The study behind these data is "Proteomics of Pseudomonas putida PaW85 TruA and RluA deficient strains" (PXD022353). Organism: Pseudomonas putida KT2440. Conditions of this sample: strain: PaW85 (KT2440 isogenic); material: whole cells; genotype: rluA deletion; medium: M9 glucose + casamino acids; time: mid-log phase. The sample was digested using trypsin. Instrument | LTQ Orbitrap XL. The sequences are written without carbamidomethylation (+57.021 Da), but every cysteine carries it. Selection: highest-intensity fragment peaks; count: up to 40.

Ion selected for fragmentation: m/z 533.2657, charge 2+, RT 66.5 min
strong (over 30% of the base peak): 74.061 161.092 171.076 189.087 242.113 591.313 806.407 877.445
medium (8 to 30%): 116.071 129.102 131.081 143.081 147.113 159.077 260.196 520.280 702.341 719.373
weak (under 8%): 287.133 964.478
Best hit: TSASQAMELK
ID confidence: confident
Formula: C43H76N12O17S; Monoisotopic mass: 1064.5172 Da; Error: -0.3 ppm; Bonds covered: 8 of 9; Order not fixed by the main ion series: M7-E8
Fragment annotation: 74.061 -> a1; 129.102 -> y1-H2O; 131.081 -> int SA-CO; 147.113 -> y1; 159.077 -> int SA; 161.092 -> a2; 171.076 -> b2-H2O; 189.087 -> b2; 242.113 -> b3-H2O; 260.196 -> y2; 287.133 -> int ASQ; 520.280 -> y4; 591.313 -> y5; 719.373 -> y6; 806.407 -> y7; 877.445 -> y8; 964.478 -> y9